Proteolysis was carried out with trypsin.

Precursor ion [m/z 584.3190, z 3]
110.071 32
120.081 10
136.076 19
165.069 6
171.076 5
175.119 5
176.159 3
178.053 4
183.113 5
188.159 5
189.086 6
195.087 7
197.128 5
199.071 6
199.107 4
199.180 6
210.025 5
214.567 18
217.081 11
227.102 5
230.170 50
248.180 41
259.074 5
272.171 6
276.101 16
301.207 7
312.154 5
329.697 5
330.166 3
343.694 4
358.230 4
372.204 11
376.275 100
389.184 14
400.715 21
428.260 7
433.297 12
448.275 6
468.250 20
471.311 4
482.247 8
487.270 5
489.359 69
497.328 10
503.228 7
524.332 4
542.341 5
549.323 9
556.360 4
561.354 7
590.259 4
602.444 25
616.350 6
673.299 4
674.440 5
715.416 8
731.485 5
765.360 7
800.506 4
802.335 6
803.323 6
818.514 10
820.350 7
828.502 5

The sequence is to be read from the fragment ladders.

The precursor sits at m/z 584.3190 with charge 3+, so the neutral mass is 1749.935 Da.

y ions in order from the C-terminus, measured from water plus a proton (19.018):
y1 376.275: +357.257 = K(+229.16)
y2 489.359: +113.084 = L/I
y3 602.444: +113.085 = L/I
y4 731.485: +129.041 = E
y5 818.514: +87.029 = S
Step from the last y ion to MH+: 932.43 = a stretch that the mass alone does not identify

Series: b; read from: N-terminus; start: a proton (1.007):
b2 276.101: +275.094 = perhaps M(+15.99) + Q (order unknown)
b3 389.184: +113.083 = L/I
b4 503.228: +114.044 = N
b5 590.259: +87.031 = S
b7 820.350: +230.091 = perhaps E + T, or M + V (order unknown)

Joining the ladders at b 820.350 and y 818.514: 113.09 = L/I

These steps get as far as [gap 275.094]LNS[gap 230.091]LSELLK[TMT6plex], leaving the gaps open. I and L are not distinguished.

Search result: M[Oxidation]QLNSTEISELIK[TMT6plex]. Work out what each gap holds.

Gap 275.094 -> M[Oxidation]Q (275.094)
Gap 230.091 -> TE (230.090)
Total: 1749.939 Da calculated, 1749.935 Da from the precursor.

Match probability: 0.99
Labelled peaks:
376.28 → y(1)
489.36 → y(2)
230.17 → intact tag
602.44 → y(3)
276.10 → b(2)
389.18 → b(3)
818.51 → y(5)
503.23 → b(4)
820.35 → b(7)
803.32 → b(7)-NH3
802.34 → b(7)-H2O
616.35 → y(9)-NH3^2
731.49 → y(4)
259.07 → b(2)-NH3
312.15 → int. EIS-H2O
800.51 → y(5)-H2O
590.26 → b(5)
673.30 → b(6)-H2O
330.17 → int. EIS